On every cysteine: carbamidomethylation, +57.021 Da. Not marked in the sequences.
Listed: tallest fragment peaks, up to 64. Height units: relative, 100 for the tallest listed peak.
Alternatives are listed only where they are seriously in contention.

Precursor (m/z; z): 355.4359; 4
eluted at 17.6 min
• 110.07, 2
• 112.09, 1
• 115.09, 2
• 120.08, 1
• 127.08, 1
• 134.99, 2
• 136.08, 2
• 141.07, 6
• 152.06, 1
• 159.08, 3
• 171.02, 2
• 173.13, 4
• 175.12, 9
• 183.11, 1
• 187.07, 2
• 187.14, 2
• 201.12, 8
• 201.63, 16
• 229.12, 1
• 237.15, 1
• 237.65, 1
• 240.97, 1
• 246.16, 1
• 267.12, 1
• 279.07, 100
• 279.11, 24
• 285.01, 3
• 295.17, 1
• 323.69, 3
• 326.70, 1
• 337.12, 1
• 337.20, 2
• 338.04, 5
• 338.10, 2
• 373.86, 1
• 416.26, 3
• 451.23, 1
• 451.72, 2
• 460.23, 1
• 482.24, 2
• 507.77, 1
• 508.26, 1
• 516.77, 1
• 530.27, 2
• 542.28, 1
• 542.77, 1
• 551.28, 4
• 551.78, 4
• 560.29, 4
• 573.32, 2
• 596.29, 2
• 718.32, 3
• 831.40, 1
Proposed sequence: ADLSIMDRDARR
Certainty: 0.99
Modifications: none | Molecular formula: C56H99N21O20S | Calculated monoisotopic mass: 1417.7096 Da | Precursor error: +3.4 ppm | Cleavages seen: 7 of 11 | Taxon: Candidatus Nitrospira | Neutral mass: 1417.714 Da | Order not shown by the fragments: A1-D2, M6-D7, R8-D9, A10-R11
Fragment assignments:
• 110.07, 2 "?"
• 112.09, 1 "immonium R-NH3"
• 115.09, 2 "?"
• 120.08, 1 "?"
• 127.08, 1 "?"
• 134.99, 2 "?"
• 136.08, 2 "?"
• 141.07, 6 "?"
• 152.06, 1 "?"
• 159.08, 3 "a2"
• 171.02, 2 "?"
• 173.13, 4 "?"
• 175.12, 9 "y1"
• 183.11, 1 "?"
• 187.07, 2 "b2"
• 187.14, 2 "?"
• 201.12, 8 "?"
• 201.63, 16 "y3^2+"
• 229.12, 1 "?"
• 237.15, 1 "?"
• 237.65, 1 "?"
• 240.97, 1 "?"
• 246.16, 1 "?"
• 267.12, 1 "?"
• 279.07, 100 "?"
• 279.11, 24 "?"
• 285.01, 3 "?"
• 295.17, 1 "?"
• 323.69, 3 "?"
• 326.70, 1 "?"
• 337.12, 1 "?"
• 337.20, 2 "y5^2+"
• 338.04, 5 "?"
• 338.10, 2 "?"
• 373.86, 1 "y9^3+"
• 416.26, 3 "?"
• 451.23, 1 "y7-H2O^2+"
• 451.72, 2 "?"
• 460.23, 1 "y7^2+"
• 482.24, 2 "?"
• 507.77, 1 "y8-H2O^2+"
• 508.26, 1 "y8-NH3^2+"
• 516.77, 1 "y8^2+"
• 530.27, 2 "?"
• 542.28, 1 "?"
• 542.77, 1 "?"
• 551.28, 4 "y9-H2O^2+"
• 551.78, 4 "y9-NH3^2+"
• 560.29, 4 "y9^2+"
• 573.32, 2 "?"
• 596.29, 2 "?"
• 718.32, 3 "?"
• 831.40, 1 "?"

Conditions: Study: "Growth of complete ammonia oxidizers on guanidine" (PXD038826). The sample analysed here came from Candidatus Nitrospira inopinata. The proteins had been digested by trypsin. Instrument: Q Exactive HF; fragmentation: HCD.